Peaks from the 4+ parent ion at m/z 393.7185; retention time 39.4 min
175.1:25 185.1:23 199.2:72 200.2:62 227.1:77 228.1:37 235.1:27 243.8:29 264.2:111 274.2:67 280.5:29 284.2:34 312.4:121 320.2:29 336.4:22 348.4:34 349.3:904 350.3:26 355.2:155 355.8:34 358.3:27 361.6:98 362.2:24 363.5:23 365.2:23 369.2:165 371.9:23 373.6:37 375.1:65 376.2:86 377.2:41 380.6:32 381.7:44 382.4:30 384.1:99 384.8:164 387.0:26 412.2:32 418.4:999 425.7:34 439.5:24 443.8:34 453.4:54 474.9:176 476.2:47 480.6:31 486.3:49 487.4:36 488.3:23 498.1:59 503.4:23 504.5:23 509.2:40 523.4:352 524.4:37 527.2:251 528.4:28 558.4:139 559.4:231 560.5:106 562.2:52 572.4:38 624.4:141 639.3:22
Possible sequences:
* DKPADPIIVHPDVR 99%
Modifications: none
Formula: C70H114N20O21
Calculated monoisotopic mass: 1570.8467 Da
Error: -1.2 ppm
Bonds covered: 9 of 13
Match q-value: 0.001
Observed mass: 1570.845 Da
Identified fragments: 175.1 = y1 +R | 274.2 = y2 +V | 486.3 = y4 +PD | 312.4 = y5^2+ +H | 361.6 = y6^2+ +V | 418.4 = y7^2+ +I | 474.9 = y8^2+ +I | 523.4 = y9^2+ +P | 349.3 = y9^3+ | 412.2 = b4 | 527.2 = b5 +D | 264.2 = b5^2+ | 624.4 = b6 +P | 369.2 = b7^2+ +I | 528.4 = b5 isotope

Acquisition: Metaproteogenomics of a high-CO2 cold-water geyser groundwater community enriched in Gracilibacteria, sampled over a 12-day time series. Groundwater was sequentially filtered onto 0.2-µm and 0.1-µm filters; metaproteomes were measured for a time series of 0.2-µm filters, pooled size fractions and a bulk 0.1-µm filter to infer Gracilibacteria lifestyle from expressed proteins. Recorded for this sample: organism: groundwater microbial community; material: filtered groundwater biomass; setting: high-CO2 cold-water geyser groundwater; extract: SDS protein extract, in-gel tryptic digest. Digest: trypsin. Acquisition details: instrument LTQ Orbitrap Elite, fragmentation CID. Expect fragment mass errors of up to 0.5 m/z.